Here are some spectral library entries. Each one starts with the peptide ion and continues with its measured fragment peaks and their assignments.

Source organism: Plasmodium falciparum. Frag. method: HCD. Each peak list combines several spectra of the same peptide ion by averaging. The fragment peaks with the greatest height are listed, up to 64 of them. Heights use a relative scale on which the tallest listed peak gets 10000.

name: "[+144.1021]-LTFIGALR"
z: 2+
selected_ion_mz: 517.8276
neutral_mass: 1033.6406
moz: [145.110, 175.120, 890.550, 777.465, 676.418, 416.263, 271.177, 258.194, 230.199, 529.349, 506.312, 158.093, 344.198, 359.242, 242.151, 399.237, 291.216, 478.317, 249.124, 221.129, 156.114, 136.076, 733.439, 512.322, 197.129, 233.166, 462.284, 619.396, 318.182, 472.258, 872.539, 508.825, 488.301, 288.204, 342.215, 341.232, 490.268, 404.301, 133.086, 158.057, 362.209, 747.456, 389.220, 185.129, 846.522, 327.240, 215.140, 157.134, 434.291, 419.231, 261.161, 460.307, 157.109, 591.402, 171.113, 585.342, 129.103, 159.091, 401.219, 759.455, 659.391, 603.353, 355.235, 110.072]
RelativeIntensity: [10000, 7056, 5713, 5127, 3276, 2314, 2031, 1954, 1946, 1864, 1802, 1584, 1503, 1366, 1304, 1266, 1237, 1121, 1097, 877, 753, 714, 629, 602, 559, 555, 544, 538, 536, 524, 521, 513, 493, 486, 471, 463, 463, 458, 439, 432, 428, 402, 371, 345, 345, 340, 335, 328, 327, 307, 291, 290, 287, 270, 269, 258, 251, 241, 228, 228, 218, 218, 202, 201]
ion: ["intact tag", "y(1)", null, "y(7)", "b(5)", "y(4)", "y(2)-NH3", "b(1)", "a(1)", "y(5)", "b(3)", "y(1)-NH3", "int TFI-H2O", "b(2)", "int IGA", "y(4)-NH3", null, "a(3)", "int TF", "int TF-CO", null, null, null, "y(5)-NH3", null, "int FI-CO", null, "b(4)", "int FIG", null, null, "p-H2O^2", "b(3)-H2O", "y(2)", "y(3)-NH3", "b(2)-H2O", null, null, null, null, "int TFI", "b(6)", "int FIGA", "int AL", null, null, null, "int AL-CO", null, "int TFIG", "int FI", null, "y(1)-H2O", "a(4)", "int IG", null, null, null, null, "y(7)-H2O", "y(6)-NH3", null, "int IGAL", null]
Confidence: 99%